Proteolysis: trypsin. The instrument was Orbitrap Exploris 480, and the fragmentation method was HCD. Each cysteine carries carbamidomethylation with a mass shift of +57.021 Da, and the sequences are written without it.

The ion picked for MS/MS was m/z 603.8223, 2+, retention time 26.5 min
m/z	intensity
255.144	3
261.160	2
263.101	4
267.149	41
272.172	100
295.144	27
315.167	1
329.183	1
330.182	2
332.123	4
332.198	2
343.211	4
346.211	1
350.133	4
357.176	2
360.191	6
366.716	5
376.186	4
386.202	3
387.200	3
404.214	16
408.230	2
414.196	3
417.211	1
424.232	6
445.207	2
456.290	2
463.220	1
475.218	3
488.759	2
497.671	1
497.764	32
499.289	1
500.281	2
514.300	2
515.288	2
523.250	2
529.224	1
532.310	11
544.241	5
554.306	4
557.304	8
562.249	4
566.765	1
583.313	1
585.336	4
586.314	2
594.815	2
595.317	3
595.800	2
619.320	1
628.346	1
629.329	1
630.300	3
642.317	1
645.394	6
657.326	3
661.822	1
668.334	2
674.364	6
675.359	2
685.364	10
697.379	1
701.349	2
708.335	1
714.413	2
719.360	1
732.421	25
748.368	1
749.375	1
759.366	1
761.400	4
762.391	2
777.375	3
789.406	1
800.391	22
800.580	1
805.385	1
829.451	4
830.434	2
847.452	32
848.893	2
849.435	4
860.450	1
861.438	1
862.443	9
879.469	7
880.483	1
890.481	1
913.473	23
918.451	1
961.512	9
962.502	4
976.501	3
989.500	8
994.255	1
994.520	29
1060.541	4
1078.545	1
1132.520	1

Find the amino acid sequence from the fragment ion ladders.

The 2+ precursor ion, m/z 603.8223, has neutral mass 1205.630 Da.

y ions read from the C-terminal end; the starting point is water plus a proton (19.018):
y? 404.214: +385.196 = unidentified residues
y? 532.310: +128.096 = K
y? 645.394: +113.084 = L/I
y? 732.421: +87.027 = S
y? 847.452: +115.031 = D
y? 994.520: +147.068 = F
Subtracting the last y ion from MH+: 212.12 = unidentified residues

Starting from a proton (1.007), the b series reads from the N-terminus:
b? 360.191: +359.184 = unidentified residues
b? 475.218: +115.027 = D
b? 562.249: +87.031 = S
b? 860.450: +298.201 = unidentified residues
b? 989.500: +129.050 = E
From the end of the b ladder to the whole peptide (MH+, less water): 199.13 = a gap consistent with A + K

b 860.450 plus y 404.214 differs from the neutral mass plus two protons by 57.02 = G

The steps fix <gap 212.12>FDSLKGE<gap 199.13>, where a mass stands for residues that they leave open. Leu and Ile weigh the same, so both are written L.

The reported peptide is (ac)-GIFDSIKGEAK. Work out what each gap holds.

212.12: (ac)-GI, 212.116 by calculation
199.13: AK, 199.132 by calculation
Calculated mass 1205.629 Da; observed 1205.630 Da.

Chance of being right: 99%
Explained peaks: [(847.452, "y8"), (497.764, "y9++"), (994.520, "y9"), (732.421, "y7"), (404.214, "y4"), (532.310, "y5"), (989.500, "b9"), (645.394, "y6"), (360.191, "b3"), (424.232, "y8++"), (544.241, "b5-H2O"), (366.716, "y7++"), (332.123, "int. FDS-H2O"), (376.186, "int. IFD"), (554.306, "y10++"), (350.133, "int. FDS"), (562.249, "b5"), (475.218, "b4"), (595.317, "p-H2O++ isotope"), (386.202, "y4-H2O"), (657.326, "b6-H2O"), (976.501, "y9-H2O"), (594.815, "p-H2O++"), (488.759, "y9-H2O++"), (714.413, "y7-H2O"), (332.198, "a3"), (514.300, "y5-H2O"), (315.167, "int. KGE"), (463.220, "int. IFDS"), (860.450, "b8"), (329.183, "y3-H2O")]
Further peaks fit a co-eluting peptide: FFIDQGIDPR [z=2] - y2 272.172, b2 295.144, y3 387.200, b3 408.230, y4 500.281, y5 557.304, y6 685.364, b6 708.335, y7 800.391, y8 913.473, y9 1060.541